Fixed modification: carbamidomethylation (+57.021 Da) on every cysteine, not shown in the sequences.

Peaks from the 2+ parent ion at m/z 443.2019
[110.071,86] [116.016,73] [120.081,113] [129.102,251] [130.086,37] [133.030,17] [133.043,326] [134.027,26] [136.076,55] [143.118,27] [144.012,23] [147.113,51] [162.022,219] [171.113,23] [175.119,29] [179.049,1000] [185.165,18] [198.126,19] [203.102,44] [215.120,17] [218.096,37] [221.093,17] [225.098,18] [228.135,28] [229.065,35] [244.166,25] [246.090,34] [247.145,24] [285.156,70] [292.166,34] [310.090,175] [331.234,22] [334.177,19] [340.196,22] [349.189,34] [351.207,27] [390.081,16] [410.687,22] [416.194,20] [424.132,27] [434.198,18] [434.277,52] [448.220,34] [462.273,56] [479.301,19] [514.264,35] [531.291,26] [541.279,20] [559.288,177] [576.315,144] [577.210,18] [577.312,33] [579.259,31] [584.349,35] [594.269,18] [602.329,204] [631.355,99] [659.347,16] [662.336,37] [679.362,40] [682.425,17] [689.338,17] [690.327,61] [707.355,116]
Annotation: 179.049 (y(1) +C) | 310.090 (y(2) +M) | 424.132 (y(3) +N) | 292.166 (b(2) +KY) | 349.189 (b(3) +G) | 462.273 (b(4) +L) | 576.315 (b(5) +N) | 707.355 (b(6) +M) | 577.210 (y(5)-NH3) | 559.288 (b(5)-NH3) | 690.327 (b(6)-NH3) | 434.277 (a(4)) | 679.362 (a(6)) | 434.198 (prec-H2O(2+)) | 143.118 (internal-GL-CO) | 171.113 (internal-GL) | 218.096 (internal-NM-CO) | 221.093 (internal-YG) | 228.135 (internal-LN) | 246.090 (internal-NM) | 285.156 (internal-GLN) | 334.177 (internal-YGL) | 416.194 (internal-GLNM) | 448.220 (internal-YGLN) | 133.043 (imm C(cam)) | 136.076 (imm Y)
Best match: KYGLNMC - 95%
Theoretical neutral mass: 884.3884 Da | Source protein: Small ribosomal subunit protein uS14 (Rps29, P62274) | Neutral mass: 884.389 Da | Order taken from the database: K1-Y2

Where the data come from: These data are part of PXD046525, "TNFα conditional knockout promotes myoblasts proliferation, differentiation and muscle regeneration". The sample was sourced from Mus musculus. Conditions of this sample: material: primary myoblasts; genotype: floxed control (Tnf flox); time: 2 days differentiation; extract: nuclear protein fraction. The peptides result from digestion with trypsin. Recorded with HCD fragmentation (instrument: Orbitrap Exploris 480).